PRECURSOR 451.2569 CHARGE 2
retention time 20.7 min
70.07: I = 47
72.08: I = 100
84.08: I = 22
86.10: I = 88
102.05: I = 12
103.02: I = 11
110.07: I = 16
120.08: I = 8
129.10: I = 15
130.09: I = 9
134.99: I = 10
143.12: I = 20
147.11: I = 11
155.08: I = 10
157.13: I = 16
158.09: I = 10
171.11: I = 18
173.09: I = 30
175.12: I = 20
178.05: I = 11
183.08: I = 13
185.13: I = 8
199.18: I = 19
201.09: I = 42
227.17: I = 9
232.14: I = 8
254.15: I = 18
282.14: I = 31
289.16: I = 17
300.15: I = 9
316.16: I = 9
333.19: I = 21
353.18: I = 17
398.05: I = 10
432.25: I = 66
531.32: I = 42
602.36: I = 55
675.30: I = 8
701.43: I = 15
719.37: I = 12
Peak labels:
| m/z | ion |
|---|---|
| 72.08 | V immonium |
| 102.05 | a1 |
| 143.12 | int AV-CO |
| 158.09 | y1-NH3 |
| 171.11 | int AV |
| 173.09 | a2 |
| 175.12 | y1 |
| 183.08 | b2-H2O |
| 201.09 | b2 |
| 232.14 | y2 |
| 282.14 | b3-H2O |
| 300.15 | b3 |
| 316.16 | y3-NH3 |
| 333.19 | y3 |
| 353.18 | b4-H2O |
| 432.25 | y4 |
| 531.32 | y5 |
| 602.36 | y6 |
| 701.43 | y7 |
Best candidate: EAVAVVTGR
Conf.: confident, 99%
Modified residues: none
Formula: C38H68N12O13
Theoretical neutral mass: 900.5029 Da
Error: -4.0 ppm
Matched intensity: 59%
Source protein: CinA-like protein (cinA, A0A0K2GDC1)
Protein positions: 89-97
Species: Nitrospira moscoviensis
Order taken from the database: E1-A2

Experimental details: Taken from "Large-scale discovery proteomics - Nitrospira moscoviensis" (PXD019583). In terms of species, the sample is from Nitrospira moscoviensis. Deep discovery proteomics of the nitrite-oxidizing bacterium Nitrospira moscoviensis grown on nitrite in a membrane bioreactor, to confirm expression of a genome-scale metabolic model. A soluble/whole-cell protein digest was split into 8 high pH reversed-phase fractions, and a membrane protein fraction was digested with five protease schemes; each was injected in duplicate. Sample conditions: run type: fraction series; strain: M-1; genome: NZ_CP011801.1; material: cells; medium: NOB mineral salts medium with nitrite; setting: membrane bioreactor, steady state; extract: soluble protein fraction, high pH reversed-phase fractionated; fraction: high pH fraction 2. Proteins were digested with trypsin. Instrument: Q Exactive.